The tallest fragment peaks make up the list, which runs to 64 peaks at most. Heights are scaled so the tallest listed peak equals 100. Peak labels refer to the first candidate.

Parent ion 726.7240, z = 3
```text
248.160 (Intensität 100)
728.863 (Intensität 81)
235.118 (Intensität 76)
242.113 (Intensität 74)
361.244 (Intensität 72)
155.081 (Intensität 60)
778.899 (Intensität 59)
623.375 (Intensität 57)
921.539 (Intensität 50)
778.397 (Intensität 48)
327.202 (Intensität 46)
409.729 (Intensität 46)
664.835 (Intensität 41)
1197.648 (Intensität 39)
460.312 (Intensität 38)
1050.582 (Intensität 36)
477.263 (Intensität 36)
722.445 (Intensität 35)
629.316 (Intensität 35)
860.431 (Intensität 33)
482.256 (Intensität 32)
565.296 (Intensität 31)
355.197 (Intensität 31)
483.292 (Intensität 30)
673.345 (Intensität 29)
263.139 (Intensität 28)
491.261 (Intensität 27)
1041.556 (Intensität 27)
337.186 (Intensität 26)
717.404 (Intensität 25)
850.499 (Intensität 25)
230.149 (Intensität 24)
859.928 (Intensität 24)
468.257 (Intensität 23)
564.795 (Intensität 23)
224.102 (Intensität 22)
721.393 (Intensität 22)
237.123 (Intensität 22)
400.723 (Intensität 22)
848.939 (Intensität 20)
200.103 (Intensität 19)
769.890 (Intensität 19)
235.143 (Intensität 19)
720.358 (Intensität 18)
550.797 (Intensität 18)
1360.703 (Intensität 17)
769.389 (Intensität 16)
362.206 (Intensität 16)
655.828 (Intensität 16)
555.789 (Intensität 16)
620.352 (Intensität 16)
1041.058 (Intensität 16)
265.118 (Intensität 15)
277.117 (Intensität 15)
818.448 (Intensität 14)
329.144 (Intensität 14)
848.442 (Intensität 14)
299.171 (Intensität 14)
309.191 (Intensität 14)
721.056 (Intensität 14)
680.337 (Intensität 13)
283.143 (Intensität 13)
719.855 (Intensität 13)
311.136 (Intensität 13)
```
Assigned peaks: 248.160 y2+ +TK; 361.244 y3+ +L; 460.312 y4+ +V; 623.375 y5+ +Y; 722.445 y6+ +V; 850.499 y7+ +Q; 921.539 y8+ +A; 1050.582 y9+ +E; 1197.648 y10+ +F; 1360.703 y11+ +Y; 848.442 y14++ +PHT; 1041.058 y18++; 155.081 b2+ +PG; 242.113 b3+ +S; 355.197 b4+ +I; 483.292 b5+ +K; 717.404 b7+ +PH; 818.448 b8+ +T; 409.729 b8++; 491.261 b9++ +Y; 564.795 b10++ +F; 629.316 b11++ +E; 664.835 b12++ +A; 728.863 b13++ +Q; 778.397 b14++ +V; 859.928 b15++ +Y; 230.149 y2-H2O+; 224.102 b3-H2O+; 337.186 b4-H2O+; 400.723 b8-H2O++; 482.256 b9-H2O++; 555.789 b10-H2O++; 655.828 b12-H2O++; 719.855 b13-H2O++; 769.389 b14-H2O++; 769.890 b14-NH3++; 327.202 a4+; 200.103 AQ internal; 235.118 PH internal; 235.143 VY-CO internal; 237.123 TY-CO internal; 263.139 VY internal; 265.118 TY internal; 277.117 FE internal; 283.143 YF-CO internal; 299.171 AQV internal; 311.136 YF internal; 329.144 EAQ internal; 362.206 VYV internal; 565.296 b10++ iso1; 720.358 b13-H2O++ iso1; 778.899 b14++ iso1; 848.939 y14++ iso1; 860.431 b15++ iso1; 1041.556 y18++ iso1
Peptide call: PGSIKPHTYFEAQVYVLTK
Certainty: 99%
Close rivals: -
Chemical formula: C103H156N24O28; Monoisotopic mass: 2177.1521 Da; Error: -0.9 ppm; Bond coverage: 16 of 18; Protein: Elongation factor Tu (tuf, A3DJ00); Protein positions: 302-320; Organism: Acetivibrio thermocellus; Neutral mass: 2177.150 Da; Order not shown by the fragments: P6-H7, T18-K19

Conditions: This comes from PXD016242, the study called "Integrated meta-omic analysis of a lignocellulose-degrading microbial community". Sample details: organism: SEM1b microbial consortium (Ruminiclostridium thermocellum, Coprothermobacter proteolyticus, Methanothermobacter thermautotrophicus and others); material: cells from culture; medium: spruce cellulose medium; time: 18 h. The enzyme used for digestion was trypsin. Instrument = Q Exactive; fragmentation = HCD.